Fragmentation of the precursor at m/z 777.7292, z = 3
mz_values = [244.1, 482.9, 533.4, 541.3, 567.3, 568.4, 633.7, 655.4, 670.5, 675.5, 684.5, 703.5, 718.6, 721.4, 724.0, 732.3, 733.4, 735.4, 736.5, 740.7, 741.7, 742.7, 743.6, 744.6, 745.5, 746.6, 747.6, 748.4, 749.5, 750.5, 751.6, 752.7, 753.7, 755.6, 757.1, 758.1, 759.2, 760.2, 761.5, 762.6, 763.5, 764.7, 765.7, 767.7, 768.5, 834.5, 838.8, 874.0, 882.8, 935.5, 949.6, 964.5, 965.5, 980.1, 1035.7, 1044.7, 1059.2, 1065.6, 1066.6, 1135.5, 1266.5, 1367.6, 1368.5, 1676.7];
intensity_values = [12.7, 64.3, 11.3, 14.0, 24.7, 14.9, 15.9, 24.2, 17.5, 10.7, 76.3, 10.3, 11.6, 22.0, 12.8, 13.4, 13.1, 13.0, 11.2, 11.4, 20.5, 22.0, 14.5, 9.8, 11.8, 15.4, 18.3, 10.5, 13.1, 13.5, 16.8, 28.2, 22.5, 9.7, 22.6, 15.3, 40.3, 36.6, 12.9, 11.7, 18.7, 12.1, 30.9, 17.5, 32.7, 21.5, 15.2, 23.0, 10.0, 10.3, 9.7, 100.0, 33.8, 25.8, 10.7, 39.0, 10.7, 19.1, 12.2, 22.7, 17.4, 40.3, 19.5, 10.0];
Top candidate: PVLEQPVADGEMTPVINPAEPK
P(correct): 99%
Could also be: none
Modifications: none | Chemical formula: C103H167N25O34S | Monoisotopic mass: 2330.1828 Da | Error: -7.3 ppm | Share of listed intensity explained: 57% | Bond coverage: 12 of 21 | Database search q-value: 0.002 | Measured neutral mass: 2330.166 Da | Order taken from the database: P1-Q5, P6-V7, G10-E11, P14-V15, P18-A19, P21-K22
Annotated peaks: 244.1 = y2 | 482.9 = y9²⁺ | 533.4 = y10²⁺ | 541.3 = y5 | 567.3 = b5 | 633.7 = b12²⁺ | 655.4 = y6 | 675.5 = b13-H2O²⁺ | 684.5 = b13²⁺ | 724.0 = b14-H2O²⁺ | 749.5 = y14²⁺ | 763.5 = b7 | 768.5 = y7 | 834.5 = b8 or y16²⁺ | 874.0 = y17-H2O²⁺ | 882.8 = y17²⁺ | 935.5 = b18-H2O²⁺ | 949.6 = b9 | 964.5 = y9 | 965.5 = y9 M+1 | 980.1 = b19²⁺ | 1035.7 = b20-H2O²⁺ | 1044.7 = b20²⁺ | 1059.2 = y20-H2O²⁺ | 1065.6 = y10 | 1066.6 = y10 M+1 | 1135.5 = b11 | 1266.5 = b12 | 1367.6 = b13 | 1368.5 = b13 M+1 | 1676.7 = b16

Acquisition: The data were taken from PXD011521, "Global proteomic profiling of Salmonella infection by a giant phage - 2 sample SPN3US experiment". Proteolytic enzyme: trypsin. What were the spectra measured on? LTQ Orbitrap Velos. MS2 resolution: low (0.5 m/z tolerance).